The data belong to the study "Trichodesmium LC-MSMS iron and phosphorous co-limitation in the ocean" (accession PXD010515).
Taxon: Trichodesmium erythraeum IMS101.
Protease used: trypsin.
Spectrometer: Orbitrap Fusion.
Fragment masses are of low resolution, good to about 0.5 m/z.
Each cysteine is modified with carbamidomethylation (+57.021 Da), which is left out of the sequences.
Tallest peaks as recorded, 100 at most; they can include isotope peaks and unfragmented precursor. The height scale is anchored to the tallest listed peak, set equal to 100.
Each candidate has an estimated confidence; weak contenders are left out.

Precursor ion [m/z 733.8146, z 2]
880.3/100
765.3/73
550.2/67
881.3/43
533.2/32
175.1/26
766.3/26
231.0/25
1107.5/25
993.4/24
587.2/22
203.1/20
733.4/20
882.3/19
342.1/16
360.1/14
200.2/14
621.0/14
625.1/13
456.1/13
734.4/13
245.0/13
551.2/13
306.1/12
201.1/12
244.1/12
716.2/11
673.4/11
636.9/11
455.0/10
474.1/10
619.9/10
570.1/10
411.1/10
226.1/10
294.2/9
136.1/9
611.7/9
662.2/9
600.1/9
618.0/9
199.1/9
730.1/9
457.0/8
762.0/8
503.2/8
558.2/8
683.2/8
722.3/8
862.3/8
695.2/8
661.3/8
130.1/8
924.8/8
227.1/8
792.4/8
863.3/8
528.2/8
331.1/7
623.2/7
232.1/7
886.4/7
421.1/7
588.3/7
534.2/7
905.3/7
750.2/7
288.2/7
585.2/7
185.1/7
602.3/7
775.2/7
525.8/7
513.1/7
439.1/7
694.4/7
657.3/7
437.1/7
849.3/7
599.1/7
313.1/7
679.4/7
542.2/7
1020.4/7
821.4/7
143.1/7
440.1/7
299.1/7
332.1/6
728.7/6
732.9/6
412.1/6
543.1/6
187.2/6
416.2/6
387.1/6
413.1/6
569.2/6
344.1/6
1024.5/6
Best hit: DDENINSQ(+0.98)PFMR, probability 0.55; or DDENIN(+0.98)SQPFMR, probability 0.30
Localization is not certain.
Observed mass: 1465.615 Da
Assignments under the best match: y1 = 175.1, y2 = 306.1, y4 = 550.2, y5 = 679.4, y6 = 766.3, y7 = 880.3, y8 = 993.4, y9 = 1107.5, b2 = 231.0, b3 = 360.1, b4 = 474.1, b5 = 587.2, y2-H2O = 288.2, y4-NH3 = 533.2, y5-H2O = 661.3, y5-NH3 = 662.2, y7-H2O = 862.3, b3-H2O = 342.1, b4-H2O = 456.1, b5-H2O = 569.2, b5-NH3 = 570.1, b6-H2O = 683.2, a2 = 203.1, y4-NH3 M+1 = 534.2, y4 M+1 = 551.2, b5 M+1 = 588.3, y7 M+1 = 881.3